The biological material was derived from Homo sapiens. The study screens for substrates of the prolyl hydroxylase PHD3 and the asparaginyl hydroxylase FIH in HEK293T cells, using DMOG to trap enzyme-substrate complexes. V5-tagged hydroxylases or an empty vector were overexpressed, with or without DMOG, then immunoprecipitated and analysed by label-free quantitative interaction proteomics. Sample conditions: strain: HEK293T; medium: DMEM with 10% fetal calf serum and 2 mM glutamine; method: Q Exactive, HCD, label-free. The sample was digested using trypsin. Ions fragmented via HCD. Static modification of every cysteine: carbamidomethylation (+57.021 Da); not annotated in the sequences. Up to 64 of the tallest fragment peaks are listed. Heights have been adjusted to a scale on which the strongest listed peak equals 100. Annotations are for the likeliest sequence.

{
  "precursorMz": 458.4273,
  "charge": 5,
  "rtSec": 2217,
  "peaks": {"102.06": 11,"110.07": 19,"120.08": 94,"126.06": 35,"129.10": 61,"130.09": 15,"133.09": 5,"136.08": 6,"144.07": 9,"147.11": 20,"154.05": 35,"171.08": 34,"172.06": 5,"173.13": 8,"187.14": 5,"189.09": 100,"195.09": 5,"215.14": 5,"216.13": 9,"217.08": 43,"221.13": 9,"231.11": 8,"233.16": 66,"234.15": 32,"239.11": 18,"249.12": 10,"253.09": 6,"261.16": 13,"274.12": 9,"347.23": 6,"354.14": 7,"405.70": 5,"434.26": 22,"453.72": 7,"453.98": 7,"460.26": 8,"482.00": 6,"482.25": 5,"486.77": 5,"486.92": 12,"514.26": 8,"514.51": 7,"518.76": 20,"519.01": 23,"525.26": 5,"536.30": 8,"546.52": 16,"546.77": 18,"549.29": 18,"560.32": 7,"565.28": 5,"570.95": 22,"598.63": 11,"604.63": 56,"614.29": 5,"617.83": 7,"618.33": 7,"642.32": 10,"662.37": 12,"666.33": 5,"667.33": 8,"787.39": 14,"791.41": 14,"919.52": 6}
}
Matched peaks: 147.11 [y1+ +K], 234.15 [y2+ +S], 347.23 [y3+ +L], 434.26 [y4+ +S], 549.29 [y5+ +D], 662.37 [y6+ +L], 791.41 [y7+ +E], 919.52 [y8+ +K], 460.26 [y8++], 560.32 [y10++ +SI], 617.83 [y11++ +D], 486.92 [y13+++ +SH], 787.39 [y14++ +D], 525.26 [y14+++], 570.95 [y15+++ +H], 604.63 [y16+++ +T], 642.32 [y17+++ +I], 217.08 [b2+ +SE], 129.10 [y1-H2O+], 130.09 [y1-NH3+], 216.13 [y2-H2O+], 189.09 [a2+], 187.14 [int IT-CO], 215.14 [int IT], 233.16 [int FI-CO], 239.11 [int TH], 253.09 [int HD], 261.16 [int FI], 354.14 [int THD], 102.06 [immonium E], 110.07 [immonium H], 120.08 [immonium F], 618.33 [y11++ isotope]
Call: SEFITHDSHDSIKELDSLSK (confident)
Mods: none; Theoretical neutral mass: 2287.0968 Da; Error: +1.4 ppm; Source protein: Histone-lysine N-methyltransferase SETD2 (SETD2, Q9BYW2); Protein positions: 638-657; Species: Homo sapiens; Precursor neutral mass: 2287.100 Da; Order not shown by the fragments: S1-E2, S8-H9, S11-I12